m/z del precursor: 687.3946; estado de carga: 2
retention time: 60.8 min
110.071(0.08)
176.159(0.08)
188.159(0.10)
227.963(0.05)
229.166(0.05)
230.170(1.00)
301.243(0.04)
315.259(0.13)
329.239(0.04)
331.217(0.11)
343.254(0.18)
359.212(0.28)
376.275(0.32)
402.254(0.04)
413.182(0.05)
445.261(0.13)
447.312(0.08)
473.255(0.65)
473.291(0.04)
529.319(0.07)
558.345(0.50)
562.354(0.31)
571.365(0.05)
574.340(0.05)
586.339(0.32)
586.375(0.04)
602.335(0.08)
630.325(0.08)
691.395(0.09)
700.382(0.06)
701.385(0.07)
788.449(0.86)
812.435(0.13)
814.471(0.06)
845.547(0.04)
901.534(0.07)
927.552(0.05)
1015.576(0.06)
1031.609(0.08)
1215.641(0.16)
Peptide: [TMT6plex]-ENIPEWK[TMT6plex]
How sure: 0.99
Formula: C58[13C]8H102N12[15N]2O17; Error: -0.7 ppm; Share of listed intensity explained: 73%
Identified fragments: 376.28 is y1, 562.35 is y2, 691.40 is y3, 788.45 is y4, 901.53 is y5, 1015.58 is y6, 359.21 is b1, 473.26 is b2, 586.34 is b3, 812.44 is b5, 331.22 is a1, 445.26 is a2, 558.35 is a3, 413.18 is internal PEW, 230.17 is intact tag

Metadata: The sample was prepared from Drosophila melanogaster. Sample details: material: embryos; time: 18-24 h after egg laying; extract: anti-HA immunoprecipitation; mixed conditions: BRWD3-HA IP and Oregon-R control IP, 3 replicates each. Enzyme: trypsin. For these measurements the instrument was Orbitrap Fusion and fragmentation was done by HCD.